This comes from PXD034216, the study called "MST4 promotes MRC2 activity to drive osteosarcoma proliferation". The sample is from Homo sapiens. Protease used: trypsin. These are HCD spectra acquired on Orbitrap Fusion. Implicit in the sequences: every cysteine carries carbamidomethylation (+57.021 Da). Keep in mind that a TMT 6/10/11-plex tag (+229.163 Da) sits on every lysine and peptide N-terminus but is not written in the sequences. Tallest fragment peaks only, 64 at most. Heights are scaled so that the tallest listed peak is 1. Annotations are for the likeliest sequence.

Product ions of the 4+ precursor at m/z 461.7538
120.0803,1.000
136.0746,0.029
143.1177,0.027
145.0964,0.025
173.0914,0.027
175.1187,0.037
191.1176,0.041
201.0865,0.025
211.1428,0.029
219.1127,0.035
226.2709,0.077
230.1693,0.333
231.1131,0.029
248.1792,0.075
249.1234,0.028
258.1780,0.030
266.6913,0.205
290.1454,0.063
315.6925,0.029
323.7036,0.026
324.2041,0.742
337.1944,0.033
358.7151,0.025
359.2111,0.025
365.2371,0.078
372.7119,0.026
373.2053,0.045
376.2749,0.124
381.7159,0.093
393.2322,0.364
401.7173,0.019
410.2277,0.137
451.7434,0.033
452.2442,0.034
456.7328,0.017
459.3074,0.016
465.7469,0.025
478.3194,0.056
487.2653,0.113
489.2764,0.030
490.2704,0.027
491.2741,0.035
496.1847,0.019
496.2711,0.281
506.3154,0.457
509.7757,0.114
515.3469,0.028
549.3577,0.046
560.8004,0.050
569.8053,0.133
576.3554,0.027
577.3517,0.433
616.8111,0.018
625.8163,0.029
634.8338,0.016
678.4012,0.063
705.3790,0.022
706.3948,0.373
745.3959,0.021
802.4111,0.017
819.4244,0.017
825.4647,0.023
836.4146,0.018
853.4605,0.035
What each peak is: 376.2749 y1 +K; 266.6913 y2^2 +R; 324.2041 y3^2 +D; 381.7159 y4^2 +N(+0.98); 410.2277 y5^2 +G; 496.2711 y7^2 +AT; 569.8053 y8^2 +F; 393.2322 b1 +Y; 506.3154 b2 +L; 577.3517 b3 +A; 706.3948 b4 +E; 853.4605 b5 +F; 515.3469 y2-NH3; 258.1780 y2-NH3^2; 315.6925 y3-NH3^2; 745.3959 y4-NH3; 372.7119 y4-H2O^2; 373.2053 y4-NH3^2; 401.7173 y5-NH3^2; 451.7434 y6-H2O^2; 487.2653 y7-H2O^2; 560.8004 y8-H2O^2; 625.8163 y9-NH3^2; 365.2371 a1; 478.3194 a2; 549.3577 a3; 678.4012 a4; 825.4647 a5; 145.0964 int(AT-CO); 173.0914 int(AT); 191.1176 int(FA-CO); 201.0865 int(AE); 219.1127 int(FA); 120.0803 imm F; 136.0746 imm Y; 230.1693 cleaved tag; 452.2442 y6-H2O^2 iso1
Best candidate: YLAEFATGN(+0.98)DRK
Assignment confidence: 98%
Mods: deamidation on N9 | Formula: C77[13C]8H132N18[15N]2O25 | Mass error: -1.1 ppm | Matched intensity: 86% | Backbone bonds with an ion: 10 of 11